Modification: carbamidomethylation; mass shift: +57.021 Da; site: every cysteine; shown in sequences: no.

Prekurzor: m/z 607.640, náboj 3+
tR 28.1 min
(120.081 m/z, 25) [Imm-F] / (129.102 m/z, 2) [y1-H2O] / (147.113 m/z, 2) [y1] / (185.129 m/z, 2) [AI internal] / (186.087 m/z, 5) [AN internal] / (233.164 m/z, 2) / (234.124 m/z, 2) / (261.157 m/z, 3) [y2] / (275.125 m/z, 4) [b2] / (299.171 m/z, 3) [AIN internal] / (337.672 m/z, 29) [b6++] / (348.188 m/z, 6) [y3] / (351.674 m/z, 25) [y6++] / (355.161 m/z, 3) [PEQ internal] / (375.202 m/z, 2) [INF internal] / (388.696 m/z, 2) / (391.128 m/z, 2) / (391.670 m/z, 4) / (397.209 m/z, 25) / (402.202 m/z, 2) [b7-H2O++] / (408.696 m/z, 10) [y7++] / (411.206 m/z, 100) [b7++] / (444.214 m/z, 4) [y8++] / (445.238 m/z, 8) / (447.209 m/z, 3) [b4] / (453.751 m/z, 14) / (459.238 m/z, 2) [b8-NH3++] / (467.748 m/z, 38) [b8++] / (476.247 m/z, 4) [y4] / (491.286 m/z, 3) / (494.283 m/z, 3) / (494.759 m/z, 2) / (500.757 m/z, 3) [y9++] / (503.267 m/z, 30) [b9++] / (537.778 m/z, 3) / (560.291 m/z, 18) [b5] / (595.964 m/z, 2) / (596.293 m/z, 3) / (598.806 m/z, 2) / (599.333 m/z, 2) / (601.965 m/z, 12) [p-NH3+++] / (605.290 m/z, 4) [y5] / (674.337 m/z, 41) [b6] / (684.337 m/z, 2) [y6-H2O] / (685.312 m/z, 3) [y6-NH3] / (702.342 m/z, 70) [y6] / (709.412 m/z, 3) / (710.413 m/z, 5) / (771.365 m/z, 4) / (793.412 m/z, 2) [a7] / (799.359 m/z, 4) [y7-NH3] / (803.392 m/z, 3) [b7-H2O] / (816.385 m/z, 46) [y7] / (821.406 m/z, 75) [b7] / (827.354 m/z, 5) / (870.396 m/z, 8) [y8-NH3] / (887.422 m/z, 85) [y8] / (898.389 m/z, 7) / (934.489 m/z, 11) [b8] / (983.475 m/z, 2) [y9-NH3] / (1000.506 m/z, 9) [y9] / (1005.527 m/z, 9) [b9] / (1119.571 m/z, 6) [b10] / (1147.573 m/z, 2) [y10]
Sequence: HHTAINFIANPEQSNK
Match confidence: high, 99%
Also possible: nothing close
Chemical formula: C79H121N25O25
Calculated monoisotopic mass: 1819.8965 Da
Share of listed intensity explained: 88%
Cleavages seen: 13 of 15
Precursor neutral mass: 1819.898 Da
Residues the ladder does not order: T3-A4

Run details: Recorded for this sample: run type: standard. Fragment ions were generated by HCD. No biological sample was used; the peptides were synthesised.